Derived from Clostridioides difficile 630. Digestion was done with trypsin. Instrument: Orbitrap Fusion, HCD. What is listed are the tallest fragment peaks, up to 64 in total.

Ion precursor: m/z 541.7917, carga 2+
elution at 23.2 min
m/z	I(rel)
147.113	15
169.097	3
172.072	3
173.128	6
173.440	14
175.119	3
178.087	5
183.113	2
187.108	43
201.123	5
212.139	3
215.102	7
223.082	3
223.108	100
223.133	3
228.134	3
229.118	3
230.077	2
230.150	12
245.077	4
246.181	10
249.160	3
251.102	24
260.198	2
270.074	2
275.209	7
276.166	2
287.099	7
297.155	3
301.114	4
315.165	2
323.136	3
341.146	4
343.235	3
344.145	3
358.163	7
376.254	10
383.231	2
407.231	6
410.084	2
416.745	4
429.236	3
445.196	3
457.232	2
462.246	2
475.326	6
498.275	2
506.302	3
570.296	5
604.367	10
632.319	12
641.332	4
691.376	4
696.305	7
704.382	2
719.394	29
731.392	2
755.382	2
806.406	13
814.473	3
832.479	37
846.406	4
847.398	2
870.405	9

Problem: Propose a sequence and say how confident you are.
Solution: SYLDEVTKK 0.99

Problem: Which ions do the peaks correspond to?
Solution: a2+ 223.108, y7+ 832.479, y6+ 719.394, b2+ 251.102, y1+ 147.113, internal TK 230.150, y3+ 376.254, y5+ 604.367, y2+ 275.209, internal LDE 358.163, internal VT-CO 173.128, y4+ 475.326, internal VT 201.123, internal DE 245.077, y7++ 416.745, internal DEVT 445.196, internal DEV 344.145, internal LD 229.118, y7-H2O+ 814.473, internal TK-H2O 212.139, y8++ 498.275, internal LDEV 457.232, internal VT-H2O 183.113

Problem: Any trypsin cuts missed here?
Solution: missed=1; after K8.